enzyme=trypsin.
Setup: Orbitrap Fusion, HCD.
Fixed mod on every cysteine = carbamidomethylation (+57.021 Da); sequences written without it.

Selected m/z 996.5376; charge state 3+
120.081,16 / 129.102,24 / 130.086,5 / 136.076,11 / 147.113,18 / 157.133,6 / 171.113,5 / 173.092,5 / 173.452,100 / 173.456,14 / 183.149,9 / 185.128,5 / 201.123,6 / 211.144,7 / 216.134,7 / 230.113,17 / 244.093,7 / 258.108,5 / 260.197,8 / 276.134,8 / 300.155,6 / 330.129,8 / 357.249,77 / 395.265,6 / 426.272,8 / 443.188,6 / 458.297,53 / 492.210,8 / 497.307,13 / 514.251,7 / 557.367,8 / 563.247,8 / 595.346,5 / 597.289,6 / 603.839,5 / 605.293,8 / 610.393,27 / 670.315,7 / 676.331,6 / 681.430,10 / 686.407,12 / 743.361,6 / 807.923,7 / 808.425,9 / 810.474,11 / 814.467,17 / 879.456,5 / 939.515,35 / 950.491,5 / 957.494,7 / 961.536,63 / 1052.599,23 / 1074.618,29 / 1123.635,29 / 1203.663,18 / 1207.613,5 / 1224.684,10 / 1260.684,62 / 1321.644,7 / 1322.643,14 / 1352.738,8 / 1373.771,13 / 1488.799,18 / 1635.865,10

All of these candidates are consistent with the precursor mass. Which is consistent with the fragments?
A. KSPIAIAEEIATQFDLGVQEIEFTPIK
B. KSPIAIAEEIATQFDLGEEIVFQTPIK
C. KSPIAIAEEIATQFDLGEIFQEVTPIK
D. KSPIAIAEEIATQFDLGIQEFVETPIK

C
Matched ions (b and y): 21 for A, 23 for B, 27 for C and 22 for D.

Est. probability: 0.99
Labelled peaks: y1 at 147.113 | y2 at 260.197 | y3 at 357.249 | y4 at 458.297 | y5 at 557.367 | y6 at 686.407 | y7 at 814.467 | y8 at 961.536 | y9 at 1074.618 | y10 at 1203.663 | y11 at 1260.684 | y12 at 1373.771 | y13 at 1488.799 | y14 at 1635.865 | b2 at 216.134 | b4 at 426.272 | b5 at 497.307 | b6 at 610.393 | b7 at 681.430 | b8 at 810.474 | b9 at 939.515 | b10 at 1052.599 | b11 at 1123.635 | b12 at 1224.684 | b13 at 1352.738 | b15²⁺ at 807.923 | b18²⁺ at 957.494 | y1-H2O at 129.102 | y1-NH3 at 130.086 | b12-H2O²⁺ at 603.839 | b22-NH3²⁺ at 1207.613 | IA-CO internal at 157.133 | LG internal at 171.113 | AT internal at 173.092 | PI-CO internal at 183.149 | IA internal at 185.128 | VT internal at 201.123 | PI internal at 211.144 | TQ internal at 230.113 | QE internal at 258.108 | QF internal at 276.134 | LGE internal at 300.155 | AEE internal at 330.129 | PIAI internal at 395.265 | TQFD internal at 492.210 | PIAIAE internal at 595.346 | Imm-F at 120.081 | b15²⁺ isotope at 808.425